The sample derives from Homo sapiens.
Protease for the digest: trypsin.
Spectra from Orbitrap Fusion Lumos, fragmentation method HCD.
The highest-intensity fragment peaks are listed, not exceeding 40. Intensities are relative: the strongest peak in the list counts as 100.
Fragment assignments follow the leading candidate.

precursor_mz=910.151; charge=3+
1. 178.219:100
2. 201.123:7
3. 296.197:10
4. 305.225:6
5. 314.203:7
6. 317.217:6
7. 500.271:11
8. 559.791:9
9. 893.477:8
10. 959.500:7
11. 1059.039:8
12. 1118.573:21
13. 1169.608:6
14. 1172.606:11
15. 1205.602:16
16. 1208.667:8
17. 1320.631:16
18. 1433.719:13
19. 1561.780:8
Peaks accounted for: y3 (317.217); y10 (1118.573); y10++ (559.791); y11 (1205.602); y12 (1320.631); y13 (1433.719); y14 (1561.780); y20++ (1172.606); b2 (201.123); b5 (500.271); b3-H2O (296.197)
Proposed sequence: ISLADIAQK[GG]LQLDSPEDAEFIVAK
Posterior probability: 90%
Mods: a diglycine remnant of ubiquitin on K9 | Monoisotopic mass: 2727.4331 Da | Backbone bonds with an ion: 9 of 23 | Taxon: Homo sapiens